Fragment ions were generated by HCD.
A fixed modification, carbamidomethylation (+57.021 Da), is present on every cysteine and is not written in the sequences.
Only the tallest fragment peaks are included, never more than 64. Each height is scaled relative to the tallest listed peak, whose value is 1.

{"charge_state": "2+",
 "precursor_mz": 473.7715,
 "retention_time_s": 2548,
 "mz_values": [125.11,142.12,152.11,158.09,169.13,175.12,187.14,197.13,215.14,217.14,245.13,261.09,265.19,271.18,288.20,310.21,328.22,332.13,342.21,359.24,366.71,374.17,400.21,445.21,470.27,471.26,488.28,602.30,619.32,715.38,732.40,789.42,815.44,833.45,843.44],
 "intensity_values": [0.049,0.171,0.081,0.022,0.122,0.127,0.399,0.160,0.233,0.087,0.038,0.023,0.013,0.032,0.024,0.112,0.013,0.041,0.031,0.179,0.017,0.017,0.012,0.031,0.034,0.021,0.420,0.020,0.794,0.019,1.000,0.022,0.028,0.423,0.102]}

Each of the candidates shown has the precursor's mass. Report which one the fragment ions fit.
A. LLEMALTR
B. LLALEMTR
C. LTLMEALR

Final answer: C, LTLMEALR. Matching the b and y ions to the spectrum gives 2 for A, 2 for B and 10 for C.

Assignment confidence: 99%
Identified fragments: y6 732.40; y5 619.32; y7 833.45; y4 488.28; a2 187.14; b2 215.14; y3 359.24; b2-H2O 197.13; y1 175.12; b3-H2O 310.21; int LM-CO 217.14; int MEA 332.13; int LM 245.13; y4-H2O 470.27; y2-NH3 271.18; int LMEA 445.21; y3-NH3 342.21; y7-H2O 815.44; y2 288.20; int ME 261.09; y1-NH3 158.09; y4-NH3 471.26; y5-NH3 602.30; y6-NH3 715.38; int LME 374.17; y6^2 366.71; b3 328.22